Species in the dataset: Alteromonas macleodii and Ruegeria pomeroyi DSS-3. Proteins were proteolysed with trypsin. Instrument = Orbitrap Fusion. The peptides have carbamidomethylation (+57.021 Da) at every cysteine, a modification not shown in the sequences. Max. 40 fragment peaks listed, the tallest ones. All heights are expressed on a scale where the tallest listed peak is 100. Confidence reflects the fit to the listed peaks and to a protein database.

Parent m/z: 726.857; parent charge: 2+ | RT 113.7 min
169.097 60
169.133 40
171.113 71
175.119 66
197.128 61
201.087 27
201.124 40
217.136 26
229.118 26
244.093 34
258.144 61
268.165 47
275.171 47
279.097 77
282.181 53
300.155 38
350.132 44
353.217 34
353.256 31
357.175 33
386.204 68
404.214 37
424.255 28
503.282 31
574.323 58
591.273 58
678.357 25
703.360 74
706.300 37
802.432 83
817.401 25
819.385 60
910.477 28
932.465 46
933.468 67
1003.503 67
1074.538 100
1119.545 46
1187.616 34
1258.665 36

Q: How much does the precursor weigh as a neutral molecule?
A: 1451.699 Da, found by subtracting 1.00728 from the m/z and multiplying the difference by 2.

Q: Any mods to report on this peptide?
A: No reportable modification.

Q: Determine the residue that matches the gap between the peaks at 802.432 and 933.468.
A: Here the gap is 131.036, a match for methionine (M) with its residue mass of 131.040.

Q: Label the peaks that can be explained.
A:
b2	171.113
y2-NH3	258.144
y2	275.171
internal-VEA	300.155
internal-YDA	350.132
internal-VEQ	357.175
y3-H2O	386.204
y3	404.214
y4	503.282
y5	574.323
y6	703.360
y7	802.432
y8	933.468
y10	1119.545

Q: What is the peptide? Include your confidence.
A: {"GLYDAMVEAVEQK": 0.99}

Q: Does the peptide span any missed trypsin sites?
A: None were missed.

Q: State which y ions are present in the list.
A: y2, y3, y4, y5, y6, y7, y8 and y10.

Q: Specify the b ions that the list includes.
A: b2.